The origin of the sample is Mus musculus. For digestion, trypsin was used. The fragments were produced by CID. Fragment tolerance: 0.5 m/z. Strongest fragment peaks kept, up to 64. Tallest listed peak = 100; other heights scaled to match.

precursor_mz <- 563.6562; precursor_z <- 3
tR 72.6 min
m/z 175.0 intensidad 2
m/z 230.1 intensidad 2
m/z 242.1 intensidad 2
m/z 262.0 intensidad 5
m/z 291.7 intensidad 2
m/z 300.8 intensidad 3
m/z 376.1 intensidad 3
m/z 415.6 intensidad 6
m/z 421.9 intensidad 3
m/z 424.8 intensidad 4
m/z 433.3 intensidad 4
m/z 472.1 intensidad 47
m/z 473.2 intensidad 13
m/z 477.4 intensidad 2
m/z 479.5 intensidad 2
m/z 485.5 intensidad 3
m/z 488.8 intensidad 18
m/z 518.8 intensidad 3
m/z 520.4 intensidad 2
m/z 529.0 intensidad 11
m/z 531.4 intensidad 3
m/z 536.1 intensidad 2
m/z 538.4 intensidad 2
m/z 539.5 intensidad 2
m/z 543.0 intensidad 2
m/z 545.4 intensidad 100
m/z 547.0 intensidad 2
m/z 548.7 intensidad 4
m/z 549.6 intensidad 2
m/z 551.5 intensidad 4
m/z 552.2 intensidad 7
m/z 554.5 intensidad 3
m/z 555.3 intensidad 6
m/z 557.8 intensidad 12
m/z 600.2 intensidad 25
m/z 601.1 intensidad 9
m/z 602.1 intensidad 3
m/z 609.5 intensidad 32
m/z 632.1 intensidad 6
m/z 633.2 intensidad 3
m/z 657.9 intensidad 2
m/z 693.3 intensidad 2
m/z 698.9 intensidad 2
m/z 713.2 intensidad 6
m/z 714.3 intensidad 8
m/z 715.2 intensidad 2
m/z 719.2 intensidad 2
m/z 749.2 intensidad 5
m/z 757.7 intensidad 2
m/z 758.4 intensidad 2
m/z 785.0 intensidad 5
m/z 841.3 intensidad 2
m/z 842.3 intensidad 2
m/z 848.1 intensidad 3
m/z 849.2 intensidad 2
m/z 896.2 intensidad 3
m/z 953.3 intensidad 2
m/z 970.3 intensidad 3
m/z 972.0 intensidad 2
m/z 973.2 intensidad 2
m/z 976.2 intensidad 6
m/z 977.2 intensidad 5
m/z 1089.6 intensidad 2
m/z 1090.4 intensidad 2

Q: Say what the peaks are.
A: 175.0 y1 +R, 262.0 y2 +S, 472.1 y4 +PL, 600.2 y5 +Q, 713.2 y6 +L, 841.3 y7 +Q, 970.3 y8 +E, 529.0 y9++ +S, 632.1 b4, 719.2 b5 +S, 424.8 b6++ +E, 976.2 b7 +Q, 488.8 b7++, 545.4 b8++ +L, 609.5 b9++ +Q, 714.3 b11++ +PL, 557.8 precursor-H2O+++, 473.2 y4 isotope, 601.1 y5 isotope, 633.2 b4 isotope

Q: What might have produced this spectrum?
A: [TMT6plex]-AAFLSEQLQPLSR
Probability correct: 99%

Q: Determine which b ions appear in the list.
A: b4, b5, b6, b7, b8, b9 and b11.